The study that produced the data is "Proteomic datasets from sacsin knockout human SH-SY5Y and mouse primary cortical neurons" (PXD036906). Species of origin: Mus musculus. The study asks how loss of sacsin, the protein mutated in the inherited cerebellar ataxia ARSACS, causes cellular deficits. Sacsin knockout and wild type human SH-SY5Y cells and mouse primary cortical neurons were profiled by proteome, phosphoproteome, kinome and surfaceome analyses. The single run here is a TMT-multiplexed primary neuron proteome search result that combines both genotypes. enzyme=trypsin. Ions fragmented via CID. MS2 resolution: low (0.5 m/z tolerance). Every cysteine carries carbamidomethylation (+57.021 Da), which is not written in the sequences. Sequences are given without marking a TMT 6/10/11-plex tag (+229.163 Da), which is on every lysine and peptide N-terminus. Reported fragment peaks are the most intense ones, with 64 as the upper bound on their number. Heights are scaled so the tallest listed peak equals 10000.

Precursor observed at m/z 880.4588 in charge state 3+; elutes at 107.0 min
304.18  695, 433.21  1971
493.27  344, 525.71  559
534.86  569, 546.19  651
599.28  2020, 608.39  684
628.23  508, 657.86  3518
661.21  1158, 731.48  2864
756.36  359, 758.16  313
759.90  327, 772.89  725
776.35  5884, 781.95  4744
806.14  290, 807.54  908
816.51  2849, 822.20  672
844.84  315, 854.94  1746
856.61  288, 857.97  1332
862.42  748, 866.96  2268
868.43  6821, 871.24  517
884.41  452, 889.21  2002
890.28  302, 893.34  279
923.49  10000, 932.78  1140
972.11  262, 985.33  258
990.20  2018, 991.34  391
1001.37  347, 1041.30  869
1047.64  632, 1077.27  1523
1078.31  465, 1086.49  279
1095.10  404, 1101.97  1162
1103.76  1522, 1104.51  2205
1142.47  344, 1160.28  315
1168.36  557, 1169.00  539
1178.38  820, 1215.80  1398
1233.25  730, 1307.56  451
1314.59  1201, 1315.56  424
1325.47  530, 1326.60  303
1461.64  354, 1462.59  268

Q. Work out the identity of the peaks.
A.
304.18: y2 +ER
433.21: y3 +E
546.19: y4 +L
661.21: y5 +D
776.35: y6 +D
889.21: y7 +L
1077.27: y9 +ST
1178.38: y10 +T
1325.47: y11 +F
628.23: b4
756.36: b5 +Q
884.41: b6 +Q
985.33: b7 +T
1086.49: b8 +T
1314.59: b10 +EV
657.86: b10++
1461.64: b11 +F
731.48: b11++
781.95: b12++ +T
932.78: b15++ +STL
1047.64: b17++ +DD
1103.76: b18++ +L
1233.25: b20++ +EE
758.16: y6-H2O
871.24: y7-H2O
772.89: b12-H2O++
816.51: b13-H2O++
866.96: b14-H2O++
923.49: b15-H2O++
1095.10: b18-H2O++
990.20: y8 or b16++
890.28: y7 13C
1078.31: y9 13C
1315.56: b10 13C
1326.60: y11 13C
1462.59: b11 13C

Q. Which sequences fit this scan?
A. IATIQQTTEVFTSTLDDLEER
Certainty: 99%

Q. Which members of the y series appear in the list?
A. y2, y3, y4, y5, y6, y7, y9, y10 and y11.

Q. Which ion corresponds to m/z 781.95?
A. For m/z 781.95, the assignment is b12++: the first 12 residues (IATIQQTTEVFT), charge 2+.